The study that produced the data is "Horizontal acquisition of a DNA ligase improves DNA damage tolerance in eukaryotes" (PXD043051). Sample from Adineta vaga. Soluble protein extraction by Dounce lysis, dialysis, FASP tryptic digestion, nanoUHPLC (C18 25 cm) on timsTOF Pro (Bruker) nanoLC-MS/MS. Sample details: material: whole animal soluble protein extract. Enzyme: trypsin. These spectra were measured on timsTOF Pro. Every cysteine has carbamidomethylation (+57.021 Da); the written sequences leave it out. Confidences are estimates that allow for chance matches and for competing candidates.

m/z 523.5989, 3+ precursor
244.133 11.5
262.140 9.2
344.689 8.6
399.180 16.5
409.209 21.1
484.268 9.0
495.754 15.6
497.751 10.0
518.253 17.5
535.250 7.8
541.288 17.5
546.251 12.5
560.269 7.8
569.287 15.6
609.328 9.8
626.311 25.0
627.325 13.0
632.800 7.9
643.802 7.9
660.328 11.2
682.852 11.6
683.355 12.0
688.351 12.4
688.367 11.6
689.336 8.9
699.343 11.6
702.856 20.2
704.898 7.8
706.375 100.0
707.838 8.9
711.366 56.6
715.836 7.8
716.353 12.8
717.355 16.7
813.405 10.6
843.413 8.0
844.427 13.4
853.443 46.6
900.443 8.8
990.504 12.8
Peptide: FGLFNHFPSIFDK (99%)
Chemical formula: C78H105N17O18
Calculated mass: 1567.7823 Da
Explained intensity: 61%
Backbone bonds with an ion: 9 of 12
Neutral mass: 1567.775 Da
Order not fixed by the main ion series: F4-N5, S9-I10, D12-K13
Annotated peaks: 262.14 -> y(2), 409.21 -> y(3), 609.33 -> y(5), 706.38 -> y(6), 853.44 -> y(7), 990.50 -> y(8), 495.75 -> y(8)++, 626.31 -> y(10)++, 682.85 -> y(11)++, 711.37 -> y(12)++, 716.35 -> b(6), 688.37 -> y(6)-H2O, 344.69 -> y(6)-H2O++, 702.86 -> y(12)-NH3++, 399.18 -> internal FNH, 560.27 -> internal PSIFD, 683.36 -> y(11)++ M+1